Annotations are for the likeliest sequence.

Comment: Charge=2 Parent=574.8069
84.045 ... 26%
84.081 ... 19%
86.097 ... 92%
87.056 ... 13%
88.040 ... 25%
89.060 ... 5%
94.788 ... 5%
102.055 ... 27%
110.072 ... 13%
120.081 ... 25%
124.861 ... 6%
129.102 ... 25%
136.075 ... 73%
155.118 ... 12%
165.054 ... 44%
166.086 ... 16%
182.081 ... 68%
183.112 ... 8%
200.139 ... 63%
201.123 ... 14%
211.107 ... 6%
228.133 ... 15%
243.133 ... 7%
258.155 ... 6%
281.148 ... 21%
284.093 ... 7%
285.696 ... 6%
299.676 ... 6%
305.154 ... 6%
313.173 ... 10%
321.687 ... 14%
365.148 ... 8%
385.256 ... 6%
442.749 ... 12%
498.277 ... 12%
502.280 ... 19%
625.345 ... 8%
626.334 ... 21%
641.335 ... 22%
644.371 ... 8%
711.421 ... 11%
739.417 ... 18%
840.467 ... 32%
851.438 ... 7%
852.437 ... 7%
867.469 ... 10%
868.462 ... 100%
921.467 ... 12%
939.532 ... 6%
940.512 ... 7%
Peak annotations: immonium E-H2O = 84.05, immonium L/I = 86.10, a(1) = 87.06, immonium E = 102.06, immonium Y = 136.08, y(1) = 182.08, a(2) = 200.14, b(2)-NH3 = 211.11, b(2) = 228.13, int LE = 243.13, y(2) = 281.15, b(5)-NH3 2+ = 305.15, b(4) = 498.28, b(5) = 626.33, a(6) = 711.42, b(6) = 739.42, a(7) = 840.47, b(7)-NH3 = 851.44, b(7)-NH3 isotope = 852.44, b(7) = 868.46, y(7) = 921.47
Putative IDs:
1. NINRQLEVY, secure, 99%
PTMs: none; Elemental formula: C50H81N15O16; Precursor error: +0.6 ppm; Cleavages seen: 6 of 8; Source protein: Eukaryotic translation initiation factor 3 subunit L (EIF3L, Q9Y262); Residues: 239-247; Stretches of unproven order: N1-I2, N3-R4

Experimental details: The sample was sourced from Homo sapiens. Immunopeptidomes of renal cell carcinoma tumours from 13 patients were profiled to find tumour-specific HLA class I ligands and neoantigens. Patient exome sequencing gave personalised protein databases. Peptides were identified by database search and de novo sequencing, and each tumour's peptides were fractionated and run as a fraction series. Sample conditions: material: kidney tumour tissue; clinical group: renal cell carcinoma; extract: HLA class I immunopeptides (W6/32 immunoprecipitation); fraction: 2. Digestion enzyme: none used. Which instrument? Q Exactive HF.